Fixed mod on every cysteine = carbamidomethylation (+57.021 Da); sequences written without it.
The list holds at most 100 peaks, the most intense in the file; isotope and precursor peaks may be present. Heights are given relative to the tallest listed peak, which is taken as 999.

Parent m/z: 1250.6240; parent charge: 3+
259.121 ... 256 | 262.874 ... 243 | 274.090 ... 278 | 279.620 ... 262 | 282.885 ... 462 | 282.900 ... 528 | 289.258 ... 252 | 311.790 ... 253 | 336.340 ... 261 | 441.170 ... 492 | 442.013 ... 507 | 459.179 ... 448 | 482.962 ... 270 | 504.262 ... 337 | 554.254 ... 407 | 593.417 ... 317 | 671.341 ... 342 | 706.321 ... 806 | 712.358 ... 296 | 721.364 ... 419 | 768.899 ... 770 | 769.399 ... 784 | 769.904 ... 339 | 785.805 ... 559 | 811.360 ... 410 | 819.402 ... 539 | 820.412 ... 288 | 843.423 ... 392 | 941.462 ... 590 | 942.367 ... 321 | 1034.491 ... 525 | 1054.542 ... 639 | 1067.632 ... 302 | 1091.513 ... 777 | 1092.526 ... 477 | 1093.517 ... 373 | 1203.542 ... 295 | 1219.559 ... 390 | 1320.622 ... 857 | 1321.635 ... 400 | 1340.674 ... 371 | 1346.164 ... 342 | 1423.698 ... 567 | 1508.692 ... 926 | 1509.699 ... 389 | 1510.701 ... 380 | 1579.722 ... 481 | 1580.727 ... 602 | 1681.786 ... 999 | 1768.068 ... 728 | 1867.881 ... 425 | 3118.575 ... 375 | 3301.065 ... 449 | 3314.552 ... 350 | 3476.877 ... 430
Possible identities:
1. NNETLQQILTNATIMVVSVTASTTQGSQLSDDELK (90%)
Formula: C156H265N43O61S; Calculated mass: 3748.8677 Da; Precursor mass error: -4.7 ppm; Bond coverage: 13 of 34; From protein: U4/U6 small nuclear ribonucleoprotein Prp31 (PRPF31, A0A671XIM9); Organism: Sparus aurata
Peak annotations: 441.170 b4-H2O, 459.179 b4, 504.262 y4, 554.254 b5-H2O, 706.321 y6, 811.360 b7-NH3, 819.402 y7, 820.412 y7 iso1, 941.462 b8, 1034.491 y9, 1054.542 b9, 1091.513 y10, 1219.559 y11, 1320.622 y12, 1321.635 y12 iso1, 1340.674 b12, 1423.698 b13-H2O, 1508.692 y14, 1509.699 y14 iso1, 1510.701 y14 iso2, 1579.722 y15, 1580.727 y15 iso1

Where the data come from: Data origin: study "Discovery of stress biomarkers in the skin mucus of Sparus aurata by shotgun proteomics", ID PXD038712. The sample originates from Sparus aurata. Recorded for this sample: material: skin mucus; treatment: hypoxia. The proteins had been digested by trypsin. Spectra were acquired on Q Exactive.